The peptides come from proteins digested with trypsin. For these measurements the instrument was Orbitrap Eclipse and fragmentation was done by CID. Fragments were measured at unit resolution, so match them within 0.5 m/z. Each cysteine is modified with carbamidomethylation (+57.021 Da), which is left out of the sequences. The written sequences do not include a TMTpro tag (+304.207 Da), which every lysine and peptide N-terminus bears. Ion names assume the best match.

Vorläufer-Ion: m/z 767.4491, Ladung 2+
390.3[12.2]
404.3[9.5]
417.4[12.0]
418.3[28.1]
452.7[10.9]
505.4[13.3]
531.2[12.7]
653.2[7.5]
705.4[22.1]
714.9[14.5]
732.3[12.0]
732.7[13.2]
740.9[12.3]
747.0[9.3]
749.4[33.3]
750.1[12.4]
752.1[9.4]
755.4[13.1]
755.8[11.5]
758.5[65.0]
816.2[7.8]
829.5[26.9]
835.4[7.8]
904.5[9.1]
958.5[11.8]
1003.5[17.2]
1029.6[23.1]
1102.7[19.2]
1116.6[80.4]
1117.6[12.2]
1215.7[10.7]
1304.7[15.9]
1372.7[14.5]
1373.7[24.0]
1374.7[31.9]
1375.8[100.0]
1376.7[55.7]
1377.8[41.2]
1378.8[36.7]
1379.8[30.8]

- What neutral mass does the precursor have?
  The neutral mass is 1532.884 Da, from (m/z − 1.00728) × 2.

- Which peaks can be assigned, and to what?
  - 531.2: y5+
- 829.5: y9+
- 958.5: y10+
- 1029.6: y11+
- 1116.6: y12+
- 418.3: b1+
- 505.4: b2+
- 705.4: b4+
- 904.5: b7+
- 1003.5: b8+
- 1102.7: b9+
- 1215.7: b10+
- 390.3: a1+
- 1117.6: y12+ isotope

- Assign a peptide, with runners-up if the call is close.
  LSAEAGAVVIGSR
ID confidence: 99%
Also possible: -

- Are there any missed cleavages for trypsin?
  No missed sites.

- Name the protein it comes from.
  Universal stress protein family (KY5_7544c, A0A291QLY5), residues 98 to 110.